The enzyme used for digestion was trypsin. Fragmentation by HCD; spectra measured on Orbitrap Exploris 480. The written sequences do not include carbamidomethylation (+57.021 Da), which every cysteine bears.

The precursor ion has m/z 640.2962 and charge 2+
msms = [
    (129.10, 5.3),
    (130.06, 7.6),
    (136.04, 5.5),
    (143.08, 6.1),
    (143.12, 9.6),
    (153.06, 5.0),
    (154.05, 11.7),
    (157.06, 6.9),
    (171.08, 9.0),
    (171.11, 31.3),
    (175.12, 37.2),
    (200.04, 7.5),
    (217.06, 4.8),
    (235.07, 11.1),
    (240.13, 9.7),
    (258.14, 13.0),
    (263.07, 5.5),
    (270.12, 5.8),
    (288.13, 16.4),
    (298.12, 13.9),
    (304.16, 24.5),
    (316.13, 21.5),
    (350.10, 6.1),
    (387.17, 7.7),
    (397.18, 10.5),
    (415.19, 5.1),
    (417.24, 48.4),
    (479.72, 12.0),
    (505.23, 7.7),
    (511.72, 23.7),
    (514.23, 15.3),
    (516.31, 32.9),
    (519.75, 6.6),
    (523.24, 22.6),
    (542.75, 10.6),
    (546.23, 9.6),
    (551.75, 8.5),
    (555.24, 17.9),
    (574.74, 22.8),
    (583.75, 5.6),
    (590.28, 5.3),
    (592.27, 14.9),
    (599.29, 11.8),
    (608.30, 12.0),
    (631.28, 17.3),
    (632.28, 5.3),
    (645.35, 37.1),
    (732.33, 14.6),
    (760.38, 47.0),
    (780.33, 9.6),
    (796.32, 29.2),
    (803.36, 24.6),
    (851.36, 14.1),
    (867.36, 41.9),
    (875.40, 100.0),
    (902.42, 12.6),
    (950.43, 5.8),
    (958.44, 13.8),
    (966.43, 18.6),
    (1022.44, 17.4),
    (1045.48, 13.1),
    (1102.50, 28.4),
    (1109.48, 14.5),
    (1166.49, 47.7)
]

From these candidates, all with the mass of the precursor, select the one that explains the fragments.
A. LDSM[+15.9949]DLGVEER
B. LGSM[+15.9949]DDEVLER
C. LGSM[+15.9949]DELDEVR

B, that is, LGSM[+15.9949]DDEVLER.

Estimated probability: 0.99
Interpreted peaks: 143.12 (a2) | 171.11 (b2) | 175.12 (y1) | 217.06 (internal SM[+15.9949]-H2O) | 235.07 (internal SM[+15.9949]) | 240.13 (b3-H2O) | 258.14 (b3) | 263.07 (internal M[+15.9949]D) | 304.16 (y2) | 350.10 (internal SM[+15.9949]D) | 387.17 (b4-H2O) | 417.24 (y3) | 479.72 (y8-CH4SO++) | 511.72 (y8++) | 516.31 (y4) | 523.24 (y9-CH4SO++) | 546.23 (y9-H2O++) | 551.75 (y10-CH4SO++) | 555.24 (y9++) | 574.74 (y10-H2O++) | 583.75 (y10++) | 608.30 (prec-CH4SO++) | 631.28 (prec-H2O++) | 645.35 (y5) | 760.38 (y6) | 875.40 (y7) | 958.44 (y8-CH4SO) | 1022.44 (y8) | 1045.48 (y9-CH4SO) | 1102.50 (y10-CH4SO) | 1109.48 (y9) | 1166.49 (y10)